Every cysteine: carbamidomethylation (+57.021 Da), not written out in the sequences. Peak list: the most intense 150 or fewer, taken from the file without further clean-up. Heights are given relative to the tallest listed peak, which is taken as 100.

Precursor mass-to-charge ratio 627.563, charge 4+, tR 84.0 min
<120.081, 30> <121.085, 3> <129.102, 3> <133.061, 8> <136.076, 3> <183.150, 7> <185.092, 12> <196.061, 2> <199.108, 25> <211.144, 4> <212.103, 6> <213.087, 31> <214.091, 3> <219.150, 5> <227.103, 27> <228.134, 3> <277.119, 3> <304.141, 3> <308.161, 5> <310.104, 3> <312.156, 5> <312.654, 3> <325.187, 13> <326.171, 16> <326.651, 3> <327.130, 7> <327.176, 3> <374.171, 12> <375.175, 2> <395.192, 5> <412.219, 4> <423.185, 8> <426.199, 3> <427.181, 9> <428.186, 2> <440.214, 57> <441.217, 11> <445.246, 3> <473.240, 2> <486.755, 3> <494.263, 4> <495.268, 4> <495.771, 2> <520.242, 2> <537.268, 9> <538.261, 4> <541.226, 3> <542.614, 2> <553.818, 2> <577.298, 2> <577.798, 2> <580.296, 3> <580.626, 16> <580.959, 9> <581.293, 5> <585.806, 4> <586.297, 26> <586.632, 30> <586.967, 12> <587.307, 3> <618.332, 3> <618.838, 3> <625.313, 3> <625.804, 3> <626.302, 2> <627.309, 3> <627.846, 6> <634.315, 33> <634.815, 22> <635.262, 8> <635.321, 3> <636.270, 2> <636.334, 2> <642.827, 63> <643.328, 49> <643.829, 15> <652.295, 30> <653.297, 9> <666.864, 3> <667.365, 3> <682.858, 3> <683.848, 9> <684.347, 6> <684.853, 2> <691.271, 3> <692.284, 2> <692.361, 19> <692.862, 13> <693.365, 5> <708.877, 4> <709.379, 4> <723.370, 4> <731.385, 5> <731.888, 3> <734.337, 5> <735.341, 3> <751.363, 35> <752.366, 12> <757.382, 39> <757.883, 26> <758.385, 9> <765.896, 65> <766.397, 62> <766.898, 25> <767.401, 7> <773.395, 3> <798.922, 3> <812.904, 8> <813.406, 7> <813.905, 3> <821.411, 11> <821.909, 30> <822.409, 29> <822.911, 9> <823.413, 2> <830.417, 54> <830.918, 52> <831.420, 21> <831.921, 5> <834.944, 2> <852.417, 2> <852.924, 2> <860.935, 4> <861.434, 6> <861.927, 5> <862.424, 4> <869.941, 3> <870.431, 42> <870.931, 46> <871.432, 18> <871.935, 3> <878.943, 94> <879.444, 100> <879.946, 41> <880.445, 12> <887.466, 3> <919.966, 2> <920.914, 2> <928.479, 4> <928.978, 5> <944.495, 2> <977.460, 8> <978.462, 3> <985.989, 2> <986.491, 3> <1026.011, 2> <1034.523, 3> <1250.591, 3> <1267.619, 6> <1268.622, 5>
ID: DPLNPDVPEFVPLARRHEEYN
Chance of being right: 0.98
Molecular formula: C112H167N31O35
Calculated monoisotopic mass: 2506.2241 Da
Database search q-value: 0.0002
From protein: La-related protein 1-like (LOC113508673, A0A7E5X2W4)
Location: 728-748
Measured neutral mass: 2506.223 Da
Ions assigned: y1 (133.06) | y5 (691.27) | y10(2+) (642.83) | y11(2+) (692.36) | y12(2+) (765.90) | y13(2+) (830.42) | y14(2+) (878.94) | y14(3+) (586.30) | y15(2+) (928.48) | y16(2+) (985.99) | y17(2+) (1034.52) | b2 (213.09) | b3 (326.17) | b4 (440.21) | b5 (537.27) | b6 (652.30) | b7 (751.36) | b9 (977.46) | y10-NH3 (1267.62) | y10-NH3(2+) (634.32) | y11-NH3(2+) (683.85) | y12-NH3(2+) (757.38) | y13-H2O(2+) (821.41) | y13-NH3(2+) (821.91) | y14-H2O(2+) (869.94) | y14-NH3(2+) (870.43) | y15-NH3(2+) (919.97) | y17-NH3(2+) (1026.01) | b3-H2O (308.16) | b4-NH3 (423.19) | b5-NH3 (520.24) | b6-NH3 (635.26) | b7-NH3 (734.34) | a2 (185.09) | a4 (412.22) | a7 (723.37) | internal PL-CO (183.15) | internal PE-CO (199.11) | internal PL (211.14) | internal NP (212.10) | internal PE (227.10) | internal LN (228.13) | internal EF (277.12) | internal PDV (312.16) | internal PLN (325.19) | internal NPD (327.13) | internal PEF (374.17) | internal NPDV (426.20) | internal VPEF (473.24) | internal PLNPDV (636.33) | immonium F (120.08) | immonium Y (136.08) | immonium F+i (121.09) | b2+i (214.09) | b3+i (327.18) | internal PEF+i (375.18) | b4+i (441.22) | y14(3+)+i (586.63) | y14(3+)+2i (586.97) | y10-NH3(2+)+i (634.82) | y10-NH3(2+)+2i (635.32) | b6-NH3+i (636.27) | y10(2+)+i (643.33) | y10(2+)+2i (643.83) | b6+i (653.30) | y11-NH3(2+)+i (684.35) | y11-NH3(2+)+2i (684.85) | y11(2+)+i (692.86) | y11(2+)+2i (693.37) | b7-NH3+i (735.34) | b7+i (752.37) | y12-NH3(2+)+i (757.88) | y12-NH3(2+)+2i (758.39) | y12(2+)+i (766.40) | y12(2+)+2i (766.90) | y12(2+)+3i (767.40) | y13-NH3(2+)+i (822.41) | y13-NH3(2+)+2i (822.91) | y13-NH3(2+)+3i (823.41) | y13(2+)+i (830.92) | y13(2+)+2i (831.42) | y13(2+)+3i (831.92) | y14-NH3(2+)+i (870.93) | y14-NH3(2+)+2i (871.43) | y14-NH3(2+)+3i (871.94) | y14(2+)+i (879.44) | y14(2+)+2i (879.95) | y14(2+)+3i (880.45) | y15(2+)+i (928.98) | b9+i (978.46) | y16(2+)+i (986.49) | y10-NH3+i (1268.62)

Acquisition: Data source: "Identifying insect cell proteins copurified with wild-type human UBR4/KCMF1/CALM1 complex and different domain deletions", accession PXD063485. The analysed material came from Trichoplusia ni. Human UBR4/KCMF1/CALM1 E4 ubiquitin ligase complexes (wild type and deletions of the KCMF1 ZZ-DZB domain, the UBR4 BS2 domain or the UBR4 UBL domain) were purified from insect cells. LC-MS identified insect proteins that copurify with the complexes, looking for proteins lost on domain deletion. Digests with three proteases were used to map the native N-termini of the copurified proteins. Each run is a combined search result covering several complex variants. The sample: strain: High Five cells; material: purified recombinant human UBR4/KCMF1/CALM1 complex with copurified insect proteins; extract: HisTrap affinity and size-exclusion purification. Enzyme: Asp-N. MS instrument: Orbitrap Exploris 480 | fragmentation: HCD.